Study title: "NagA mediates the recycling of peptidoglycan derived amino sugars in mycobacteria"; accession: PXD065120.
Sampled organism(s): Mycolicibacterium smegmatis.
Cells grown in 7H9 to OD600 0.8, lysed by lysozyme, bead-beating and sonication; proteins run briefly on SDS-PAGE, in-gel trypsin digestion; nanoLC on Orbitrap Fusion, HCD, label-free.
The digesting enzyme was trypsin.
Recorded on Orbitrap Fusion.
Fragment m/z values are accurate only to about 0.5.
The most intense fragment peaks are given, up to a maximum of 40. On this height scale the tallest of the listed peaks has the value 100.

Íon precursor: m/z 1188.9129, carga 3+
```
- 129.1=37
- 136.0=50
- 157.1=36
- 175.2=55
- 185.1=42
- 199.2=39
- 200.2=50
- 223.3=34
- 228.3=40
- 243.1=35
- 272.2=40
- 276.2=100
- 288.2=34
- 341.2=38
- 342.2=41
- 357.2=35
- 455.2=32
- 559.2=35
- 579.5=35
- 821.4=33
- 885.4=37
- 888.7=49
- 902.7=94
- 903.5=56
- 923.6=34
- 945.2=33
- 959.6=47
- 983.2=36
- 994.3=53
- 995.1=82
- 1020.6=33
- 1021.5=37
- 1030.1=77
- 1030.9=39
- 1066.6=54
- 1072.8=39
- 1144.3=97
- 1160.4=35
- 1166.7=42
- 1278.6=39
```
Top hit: TWDDYSVERDTVQAHLAALDLVYNGVIEDTR, fairly confident
Elemental formula: C156H238N42O54
Theoretical neutral mass: 3563.7169 Da
Explained intensity: 40%
Backbone bonds with an ion: 10 of 30
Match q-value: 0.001
From protein: DNA protection during starvation protein (dps, A0R692)
Position in protein: 91-121
Species: Mycolicibacterium smegmatis
Observed mass: 3563.717 Da
Order taken from the database: T1-W2, D3-H15, L16-A17, L19-D20, L21-V22, N24-G25, V26-D29
Annotated peaks:
ion	m/z
y1	175.2
y2	276.2
y8	903.5
y9	1066.6
y11	1278.6
b2	288.2
b15(2+)	902.7
b17(2+)	994.3
b18(2+)	1030.1
b20(2+)	1144.3
b25(3+)	945.2
imm. Y	136.0